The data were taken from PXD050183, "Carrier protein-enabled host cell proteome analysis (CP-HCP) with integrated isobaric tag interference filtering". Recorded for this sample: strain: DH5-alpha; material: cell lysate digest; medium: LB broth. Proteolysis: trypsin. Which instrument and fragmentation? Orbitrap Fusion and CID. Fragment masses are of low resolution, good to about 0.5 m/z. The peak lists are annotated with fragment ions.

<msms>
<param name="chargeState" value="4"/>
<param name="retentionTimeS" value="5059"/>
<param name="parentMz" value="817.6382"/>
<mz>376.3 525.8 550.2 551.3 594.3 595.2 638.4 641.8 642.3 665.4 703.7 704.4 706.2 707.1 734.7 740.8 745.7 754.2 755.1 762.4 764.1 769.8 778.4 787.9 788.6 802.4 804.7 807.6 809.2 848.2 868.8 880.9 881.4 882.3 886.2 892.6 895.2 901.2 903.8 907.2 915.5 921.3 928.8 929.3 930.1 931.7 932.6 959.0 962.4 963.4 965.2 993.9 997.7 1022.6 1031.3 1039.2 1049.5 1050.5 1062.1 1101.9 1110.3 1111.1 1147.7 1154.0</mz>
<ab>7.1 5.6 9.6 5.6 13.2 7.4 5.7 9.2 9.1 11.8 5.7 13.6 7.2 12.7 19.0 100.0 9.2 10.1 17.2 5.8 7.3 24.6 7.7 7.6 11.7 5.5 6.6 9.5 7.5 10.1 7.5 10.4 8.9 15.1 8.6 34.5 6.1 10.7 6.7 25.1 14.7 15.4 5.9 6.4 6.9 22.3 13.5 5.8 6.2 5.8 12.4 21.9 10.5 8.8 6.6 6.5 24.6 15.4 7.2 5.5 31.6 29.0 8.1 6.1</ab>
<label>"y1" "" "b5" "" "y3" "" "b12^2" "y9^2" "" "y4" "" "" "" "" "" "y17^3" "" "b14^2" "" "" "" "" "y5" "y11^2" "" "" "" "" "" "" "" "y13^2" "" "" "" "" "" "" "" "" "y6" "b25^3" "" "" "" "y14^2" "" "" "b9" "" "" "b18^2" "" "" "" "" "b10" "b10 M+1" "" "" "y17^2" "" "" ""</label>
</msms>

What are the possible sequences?
IHAEVPADESPEMTEGYEGFYHLASMK[TMT6plex] (confidence 0.99)

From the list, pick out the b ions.
b5, b9, b10, b12, b14, b18 and b25.

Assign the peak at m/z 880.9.
Assignment for m/z 880.9: y13^2, i.e. the last 13 residues (EGYEGFYHLASMK), charge 2+.

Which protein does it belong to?
Peptidase T (pepT, P65804), residues 241 to 267.

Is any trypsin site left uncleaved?
The peptide contains none.